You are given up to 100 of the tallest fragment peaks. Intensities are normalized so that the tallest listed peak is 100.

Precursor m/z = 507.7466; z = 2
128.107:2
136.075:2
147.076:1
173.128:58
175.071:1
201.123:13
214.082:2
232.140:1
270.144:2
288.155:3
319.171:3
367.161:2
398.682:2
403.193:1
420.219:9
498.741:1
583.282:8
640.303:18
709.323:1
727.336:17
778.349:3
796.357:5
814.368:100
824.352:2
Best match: SISSGYTSGR (99%)
Modified residues: none
Molecular formula: C41H67N13O17
Monoisotopic mass: 1013.4778 Da
Explained intensity: 96%
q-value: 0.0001
Protein's organism: Staphylococcus aureus
Observed mass: 1013.479 Da
Residues the ladder does not order: S1-I2, G9-R10
Ions assigned: 814.368 (y8); 173.128 (a2); 640.303 (y6); 727.336 (y7); 201.123 (b2); 420.219 (y4); 583.282 (y5); 796.357 (y8-H2O); 319.171 (y3); 288.155 (b3); 398.682 (y8-H2O^2); 270.144 (b3-H2O); 136.075 (imm. Y); 147.076 (int. SS-CO); 709.323 (y7-H2O); 403.193 (y4-NH3); 175.071 (int. SS); 498.741 (parent-H2O^2); 232.140 (y2)

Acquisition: The sample was prepared from Staphylococcus aureus. The study asks how host-mediated stress (acidic pH, neutrophils, murine abscesses) and antibiotic treatment promote antibiotic-tolerant persisters in Staphylococcus aureus. Proteomics of insoluble protein fractions was used to link protein aggregation with dormancy and regrowth. enzyme=trypsin. The instrument in this experiment was Q Exactive.